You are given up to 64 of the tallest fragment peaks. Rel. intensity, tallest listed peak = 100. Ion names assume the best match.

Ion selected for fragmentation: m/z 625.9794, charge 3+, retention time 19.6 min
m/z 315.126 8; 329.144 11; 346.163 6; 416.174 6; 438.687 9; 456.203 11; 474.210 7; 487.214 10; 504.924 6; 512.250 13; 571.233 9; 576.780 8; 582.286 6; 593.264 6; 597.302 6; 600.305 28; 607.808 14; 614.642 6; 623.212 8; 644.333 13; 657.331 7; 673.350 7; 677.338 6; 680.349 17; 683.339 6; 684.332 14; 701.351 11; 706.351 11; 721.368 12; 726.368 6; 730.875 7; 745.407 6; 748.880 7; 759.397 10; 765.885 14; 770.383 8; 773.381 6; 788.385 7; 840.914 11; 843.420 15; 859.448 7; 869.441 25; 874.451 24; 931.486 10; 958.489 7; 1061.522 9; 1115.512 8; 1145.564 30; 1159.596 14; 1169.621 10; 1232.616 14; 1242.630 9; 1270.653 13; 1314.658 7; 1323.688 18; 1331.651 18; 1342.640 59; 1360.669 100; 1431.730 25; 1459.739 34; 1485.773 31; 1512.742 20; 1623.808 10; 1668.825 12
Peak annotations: 730.88 -> y14++, 416.17 -> b4, 487.21 -> b5 +A, 600.31 -> b6 +L, 701.35 -> b7 +T, 788.39 -> b8 +S, 1360.67 -> b13, 1459.74 -> b14 +V, 765.89 -> b15++ +A, 329.14 -> y3-NH3, 843.42 -> y16-H2O++, 582.29 -> b6-H2O, 683.34 -> b7-H2O, 684.33 -> b7-NH3, 770.38 -> b8-H2O, 869.44 -> b9-H2O, 607.81 -> b12-NH3++, 1342.64 -> b13-H2O, 721.37 -> b14-H2O++, 1512.74 -> b15-H2O
Rank 1: TAQDALTSVKESEVAQQA 0.90
Mods: none; Molecular formula: C77H130N22O32; Backbone bonds with an ion: 8 of 17; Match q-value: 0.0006; Observed mass: 1874.916 Da; Residues whose order the peaks leave open: T1-D4, V9-E13, Q16-A18

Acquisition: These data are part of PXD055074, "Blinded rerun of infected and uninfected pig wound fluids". The biological material was derived from Sus scrofa domesticus. Sample details: material: wound fluid from dressing; time: 24 hours post infection (day 1); extract: endogenous peptides (30 kDa filtrate). The protein sample was treated with trypsin for digestion. The spectra were recorded on timsTOF HT.